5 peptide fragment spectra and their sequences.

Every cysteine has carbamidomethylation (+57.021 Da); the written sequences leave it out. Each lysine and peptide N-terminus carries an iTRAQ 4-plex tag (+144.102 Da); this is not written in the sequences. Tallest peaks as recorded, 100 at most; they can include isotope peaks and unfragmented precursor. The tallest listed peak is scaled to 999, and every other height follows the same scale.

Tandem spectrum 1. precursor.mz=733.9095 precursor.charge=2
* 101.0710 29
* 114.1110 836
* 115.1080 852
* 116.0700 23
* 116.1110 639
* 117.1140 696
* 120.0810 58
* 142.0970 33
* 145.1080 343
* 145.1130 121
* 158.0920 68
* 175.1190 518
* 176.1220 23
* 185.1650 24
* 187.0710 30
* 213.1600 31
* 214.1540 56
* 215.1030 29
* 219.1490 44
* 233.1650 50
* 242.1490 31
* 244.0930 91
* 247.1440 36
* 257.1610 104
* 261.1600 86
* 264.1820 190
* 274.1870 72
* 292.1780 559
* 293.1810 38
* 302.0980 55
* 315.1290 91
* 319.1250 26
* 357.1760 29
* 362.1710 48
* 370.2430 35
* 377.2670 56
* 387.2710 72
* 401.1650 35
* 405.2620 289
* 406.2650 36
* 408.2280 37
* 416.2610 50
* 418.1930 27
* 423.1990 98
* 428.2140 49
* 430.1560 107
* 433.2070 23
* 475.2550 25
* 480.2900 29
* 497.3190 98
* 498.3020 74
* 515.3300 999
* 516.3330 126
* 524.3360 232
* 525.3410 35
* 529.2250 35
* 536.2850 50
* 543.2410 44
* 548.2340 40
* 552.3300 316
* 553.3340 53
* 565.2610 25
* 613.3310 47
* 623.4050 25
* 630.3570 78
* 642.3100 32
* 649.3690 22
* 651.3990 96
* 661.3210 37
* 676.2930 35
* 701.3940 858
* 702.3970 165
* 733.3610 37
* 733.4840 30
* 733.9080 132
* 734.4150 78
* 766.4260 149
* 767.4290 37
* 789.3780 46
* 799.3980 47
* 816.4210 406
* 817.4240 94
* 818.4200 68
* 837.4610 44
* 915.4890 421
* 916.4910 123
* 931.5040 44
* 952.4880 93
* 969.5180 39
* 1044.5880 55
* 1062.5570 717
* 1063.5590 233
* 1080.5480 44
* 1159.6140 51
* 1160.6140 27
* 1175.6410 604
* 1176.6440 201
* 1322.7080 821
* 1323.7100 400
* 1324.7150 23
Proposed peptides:
  FLFVDADQIVR | 0.99
Formula: C66[13C]3H107N16[15N]O18; Backbone bonds with an ion: 10 of 10; Protein match: UDP-glucose:glycoprotein glucosyltransferase 1 (Uggt1, Q6P5E4)
Fragment assignments:
101.07 → immonium Q
114.11 → tag reporter
115.11 → tag reporter
116.11 → tag reporter
117.11 → tag reporter
120.08 → immonium F
145.11 → whole tag
158.09 → y1-NH3
175.12 → y1
176.12 → y1 isotope
185.17 → internal-IV-CO
187.07 → internal-DA
213.16 → internal-IV
214.15 → internal-QI-CO
215.10 → internal-VD
219.15 → internal-FV-CO
233.17 → internal-LF-CO
242.15 → internal-QI
244.09 → internal-DQ
247.14 → internal-FV
257.16 → y2-NH3
261.16 → internal-LF
264.18 → a1
274.19 → y2
292.18 → b1
293.18 → b1 isotope
302.10 → internal-DAD
315.13 → internal-ADQ
357.18 → internal-DQI
362.17 → internal-FVD
370.24 → y3-NH3
377.27 → a2
387.27 → y3
401.17 → internal-VDAD
405.26 → b2
406.27 → b2 isotope
428.21 → internal-ADQI
430.16 → internal-DADQ
433.21 → internal-FVDA
475.26 → internal-LFVD
497.32 → y4-H2O
498.30 → y4-NH3
515.33 → y4
516.33 → y4 isotope
524.34 → a3
525.34 → a3 isotope
552.33 → b3
553.33 → b3 isotope
613.33 → y5-NH3
623.41 → a4
630.36 → y5
651.40 → b4
701.39 → y6
702.40 → y6 isotope
733.91 → prec++
734.42 → prec++ isotope
766.43 → b5
767.43 → b5 isotope
799.40 → y7-NH3
816.42 → y7
817.42 → y7 isotope
818.42 → y7 2nd isotope
837.46 → b6
915.49 → y8
916.49 → y8 isotope
952.49 → b7
1062.56 → y9
1063.56 → y9 isotope
1080.55 → b8
1175.64 → y10
1176.64 → y10 isotope

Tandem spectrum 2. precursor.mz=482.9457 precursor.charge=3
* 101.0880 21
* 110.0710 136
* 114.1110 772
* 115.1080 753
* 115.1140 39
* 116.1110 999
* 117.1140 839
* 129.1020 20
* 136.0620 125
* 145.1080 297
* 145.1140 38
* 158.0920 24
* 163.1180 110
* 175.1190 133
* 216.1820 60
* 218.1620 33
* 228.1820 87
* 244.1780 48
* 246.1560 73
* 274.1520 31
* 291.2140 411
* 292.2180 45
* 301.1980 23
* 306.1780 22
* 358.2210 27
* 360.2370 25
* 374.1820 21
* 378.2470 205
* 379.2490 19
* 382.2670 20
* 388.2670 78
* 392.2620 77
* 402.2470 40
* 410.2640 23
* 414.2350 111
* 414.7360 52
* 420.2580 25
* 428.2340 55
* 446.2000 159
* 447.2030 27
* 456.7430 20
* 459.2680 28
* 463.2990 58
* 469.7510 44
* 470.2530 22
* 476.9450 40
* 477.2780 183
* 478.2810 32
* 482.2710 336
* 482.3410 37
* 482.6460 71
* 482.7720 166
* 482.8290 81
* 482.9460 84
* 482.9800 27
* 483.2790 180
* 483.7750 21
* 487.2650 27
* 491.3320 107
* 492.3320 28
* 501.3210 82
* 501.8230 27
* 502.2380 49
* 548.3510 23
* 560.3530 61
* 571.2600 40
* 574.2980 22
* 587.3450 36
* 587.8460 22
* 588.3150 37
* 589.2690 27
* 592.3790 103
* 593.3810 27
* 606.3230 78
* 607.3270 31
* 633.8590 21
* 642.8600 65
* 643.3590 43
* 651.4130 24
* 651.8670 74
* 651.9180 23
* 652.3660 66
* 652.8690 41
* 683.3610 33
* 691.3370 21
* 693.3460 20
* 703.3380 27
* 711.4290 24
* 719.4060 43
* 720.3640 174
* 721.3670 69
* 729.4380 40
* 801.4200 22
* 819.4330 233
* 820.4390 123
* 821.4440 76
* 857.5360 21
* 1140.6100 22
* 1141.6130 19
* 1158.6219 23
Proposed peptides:
  EGDKHTLSK | 0.99
Formula: C54[13C]9H107N16[15N]3O19; Backbone bonds with an ion: 7 of 8; Protein match: Protein S100-A6 (S100a6, P14069)
Fragment assignments:
110.07 → immonium H
114.11 → tag reporter
115.11 → tag reporter
115.11 → tag reporter
116.11 → tag reporter
117.11 → tag reporter
145.11 → whole tag
246.16 → a1
274.15 → b1
291.21 → y1
292.22 → y1 isotope
360.24 → y2-H2O
378.25 → y2
379.25 → y2 isotope
428.23 → b5++
446.20 → b3
447.20 → b3 isotope
469.75 → b6-H2O++
470.25 → b6-H2O++ isotope
476.95 → prec-H2O+++
482.95 → prec+++
491.33 → y3
492.33 → y3 isotope
501.32 → y6++
501.82 → y6++ isotope
587.35 → y8++
587.85 → y8++ isotope
592.38 → y4
593.38 → y4 isotope
711.43 → y5-H2O
729.44 → y5

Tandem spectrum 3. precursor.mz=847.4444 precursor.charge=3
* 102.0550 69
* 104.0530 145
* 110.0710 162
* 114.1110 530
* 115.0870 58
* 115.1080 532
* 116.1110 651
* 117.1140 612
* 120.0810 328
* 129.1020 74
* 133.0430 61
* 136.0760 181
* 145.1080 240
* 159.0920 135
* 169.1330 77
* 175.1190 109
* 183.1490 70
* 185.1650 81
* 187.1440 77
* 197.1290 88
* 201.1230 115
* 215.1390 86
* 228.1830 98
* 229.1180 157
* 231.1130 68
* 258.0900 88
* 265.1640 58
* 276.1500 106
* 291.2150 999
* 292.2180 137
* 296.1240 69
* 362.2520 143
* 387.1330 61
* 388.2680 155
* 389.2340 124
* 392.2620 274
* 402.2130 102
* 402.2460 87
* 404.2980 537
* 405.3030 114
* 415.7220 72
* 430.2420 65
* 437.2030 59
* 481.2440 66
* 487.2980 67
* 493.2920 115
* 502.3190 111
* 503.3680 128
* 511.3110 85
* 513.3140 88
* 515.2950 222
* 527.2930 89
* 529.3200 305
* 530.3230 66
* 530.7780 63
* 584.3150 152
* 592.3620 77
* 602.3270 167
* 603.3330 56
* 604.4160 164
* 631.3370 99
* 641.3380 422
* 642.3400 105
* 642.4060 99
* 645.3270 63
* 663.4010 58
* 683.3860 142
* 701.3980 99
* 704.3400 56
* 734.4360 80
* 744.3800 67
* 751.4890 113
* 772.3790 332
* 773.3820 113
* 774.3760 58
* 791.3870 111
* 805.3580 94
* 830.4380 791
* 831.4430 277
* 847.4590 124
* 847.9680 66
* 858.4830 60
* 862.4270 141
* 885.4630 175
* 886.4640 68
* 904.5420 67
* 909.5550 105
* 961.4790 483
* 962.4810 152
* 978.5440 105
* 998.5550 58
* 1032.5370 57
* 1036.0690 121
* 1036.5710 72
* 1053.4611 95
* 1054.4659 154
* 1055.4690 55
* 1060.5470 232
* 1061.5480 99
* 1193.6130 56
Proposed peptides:
  AEGISVEMVIVEDDSAFTVLK | 0.90
Formula: C107[13C]6H186N24[15N]2O37S; Backbone bonds with an ion: 13 of 20; Protein match: Triokinase/FMN cyclase (Tkfc, Q8VC30)
Fragment assignments:
102.06 → immonium E
104.05 → immonium M
114.11 → tag reporter
115.11 → tag reporter
116.11 → tag reporter
117.11 → tag reporter
120.08 → immonium F
145.11 → whole tag
291.22 → y1
292.22 → y1 isotope
402.21 → b3
404.30 → y2
405.30 → y2 isotope
487.30 → a4
503.37 → y3
515.30 → b4
584.32 → b5-H2O
602.33 → b5
603.33 → b5 isotope
604.42 → y4
683.39 → b6-H2O
701.40 → b6
751.49 → y5
830.44 → b7
831.44 → b7 isotope
909.56 → y7
961.48 → b8
962.48 → b8 isotope
1060.55 → b9
1061.55 → b9 isotope

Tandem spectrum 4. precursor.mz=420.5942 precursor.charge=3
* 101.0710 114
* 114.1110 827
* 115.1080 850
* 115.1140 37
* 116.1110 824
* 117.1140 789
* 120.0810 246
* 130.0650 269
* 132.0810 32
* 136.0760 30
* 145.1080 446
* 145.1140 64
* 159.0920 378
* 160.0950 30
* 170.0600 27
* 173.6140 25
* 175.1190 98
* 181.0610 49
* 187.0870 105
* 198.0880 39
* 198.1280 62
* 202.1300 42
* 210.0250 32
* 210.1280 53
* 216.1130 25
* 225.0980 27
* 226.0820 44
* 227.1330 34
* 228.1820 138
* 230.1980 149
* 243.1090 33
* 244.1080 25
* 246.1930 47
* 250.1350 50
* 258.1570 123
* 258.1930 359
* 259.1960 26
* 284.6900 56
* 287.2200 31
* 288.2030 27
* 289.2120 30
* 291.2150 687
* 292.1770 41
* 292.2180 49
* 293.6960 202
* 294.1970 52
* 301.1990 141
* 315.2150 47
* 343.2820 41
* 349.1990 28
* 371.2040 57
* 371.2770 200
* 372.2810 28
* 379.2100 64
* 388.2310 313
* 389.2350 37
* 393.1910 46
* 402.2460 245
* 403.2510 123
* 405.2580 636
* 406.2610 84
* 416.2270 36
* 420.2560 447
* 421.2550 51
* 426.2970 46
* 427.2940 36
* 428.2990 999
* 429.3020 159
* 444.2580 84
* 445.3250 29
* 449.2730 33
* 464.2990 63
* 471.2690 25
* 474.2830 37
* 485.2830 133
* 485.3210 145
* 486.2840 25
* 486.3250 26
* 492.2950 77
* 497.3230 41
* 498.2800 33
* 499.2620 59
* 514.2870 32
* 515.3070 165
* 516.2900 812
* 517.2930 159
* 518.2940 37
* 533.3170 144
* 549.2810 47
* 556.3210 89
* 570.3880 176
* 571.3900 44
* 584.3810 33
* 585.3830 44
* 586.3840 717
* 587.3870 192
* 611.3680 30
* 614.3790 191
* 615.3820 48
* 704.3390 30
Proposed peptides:
  LLGWIQNK | 0.99
Formula: C54[13C]6H98N14[15N]2O13; Backbone bonds with an ion: 7 of 7
Fragment assignments:
101.07 → immonium Q
114.11 → tag reporter
115.11 → tag reporter
115.11 → tag reporter
116.11 → tag reporter
117.11 → tag reporter
145.11 → whole tag
159.09 → immonium W
160.10 → immonium W isotope
216.11 → internal-GW-CO
230.20 → a1
243.11 → internal-QN
244.11 → internal-GW
258.19 → b1
259.20 → b1 isotope
291.22 → y1
292.22 → y1 isotope
343.28 → a2
371.28 → b2
372.28 → b2 isotope
388.23 → y2-NH3
389.24 → y2-NH3 isotope
405.26 → y2
406.26 → y2 isotope
428.30 → b3
429.30 → b3 isotope
515.31 → y3-H2O
516.29 → y3-NH3
517.29 → y3-NH3 isotope
518.29 → y3-NH3 2nd isotope
533.32 → y3
586.38 → a4
587.39 → a4 isotope
614.38 → b4
615.38 → b4 isotope

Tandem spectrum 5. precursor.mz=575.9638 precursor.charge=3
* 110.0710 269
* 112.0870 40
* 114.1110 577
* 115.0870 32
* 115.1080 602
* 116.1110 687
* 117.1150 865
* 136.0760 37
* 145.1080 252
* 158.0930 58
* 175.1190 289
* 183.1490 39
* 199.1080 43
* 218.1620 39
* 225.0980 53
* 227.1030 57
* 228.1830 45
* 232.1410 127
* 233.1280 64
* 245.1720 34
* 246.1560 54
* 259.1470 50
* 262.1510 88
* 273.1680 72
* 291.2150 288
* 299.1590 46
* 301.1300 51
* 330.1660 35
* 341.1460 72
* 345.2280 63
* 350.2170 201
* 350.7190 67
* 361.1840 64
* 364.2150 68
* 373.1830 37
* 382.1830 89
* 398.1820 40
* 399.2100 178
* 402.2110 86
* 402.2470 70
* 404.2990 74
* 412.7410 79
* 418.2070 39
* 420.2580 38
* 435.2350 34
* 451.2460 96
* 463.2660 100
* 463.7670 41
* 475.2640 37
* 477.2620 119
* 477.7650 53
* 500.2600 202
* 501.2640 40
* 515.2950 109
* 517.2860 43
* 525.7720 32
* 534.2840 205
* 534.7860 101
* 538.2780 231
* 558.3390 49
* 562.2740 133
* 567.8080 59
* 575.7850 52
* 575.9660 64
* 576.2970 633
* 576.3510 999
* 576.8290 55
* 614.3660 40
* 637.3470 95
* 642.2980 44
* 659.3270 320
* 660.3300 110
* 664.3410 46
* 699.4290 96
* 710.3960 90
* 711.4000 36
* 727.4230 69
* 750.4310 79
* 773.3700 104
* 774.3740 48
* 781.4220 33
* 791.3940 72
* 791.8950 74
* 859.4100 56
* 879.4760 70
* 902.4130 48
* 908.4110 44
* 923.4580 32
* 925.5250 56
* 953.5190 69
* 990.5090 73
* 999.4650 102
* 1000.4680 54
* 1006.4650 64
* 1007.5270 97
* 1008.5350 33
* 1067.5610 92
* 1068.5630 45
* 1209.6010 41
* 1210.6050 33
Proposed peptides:
  TDRPLPENPYHSR | 0.99
Formula: C72[13C]3H116N23[15N]O23; Backbone bonds with an ion: 11 of 12; Protein match: NADH dehydrogenase [ubiquinone] 1 alpha subcomplex subunit 8 (Ndufa8, Q9DCJ5)
Fragment assignments:
110.07 → immonium H
112.09 → immonium R-NH3
114.11 → tag reporter
115.11 → tag reporter
116.11 → tag reporter
117.12 → tag reporter
136.08 → immonium Y
145.11 → whole tag
158.09 → y1-NH3
175.12 → y1
199.11 → internal-PE-CO
218.16 → a1
225.10 → internal-HS
227.10 → internal-PE
246.16 → b1
259.15 → b3++
262.15 → y2
299.16 → b4-NH3++
301.13 → internal-YH
330.17 → y5++
341.15 → internal-PEN
361.18 → b2
364.22 → b5++
382.18 → y3-NH3
398.18 → internal-PYH
399.21 → y3
412.74 → b6++
477.26 → b7++
477.77 → b7++ isotope
500.26 → b3-NH3
501.26 → b3-NH3 isotope
517.29 → b3
525.77 → b8-NH3++
534.28 → b8++
534.79 → b8++ isotope
562.27 → y4
575.97 → prec+++
642.30 → y5-NH3
659.33 → y5
660.33 → y5 isotope
664.34 → b10++
699.43 → a5
710.40 → b5-NH3
711.40 → b5-NH3 isotope
727.42 → b5
773.37 → y6
774.37 → y6 isotope
902.41 → y7
925.53 → a7
953.52 → b7
999.47 → y8
1000.47 → y8 isotope
1067.56 → b8
1068.56 → b8 isotope
1209.60 → y10
1210.61 → y10 isotope

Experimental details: Sample from Mus musculus. Experimental condition: material: sperm; itraq mix: Cmtm4 knockout and wild type. Digested with trypsin. MS used: Q Exactive.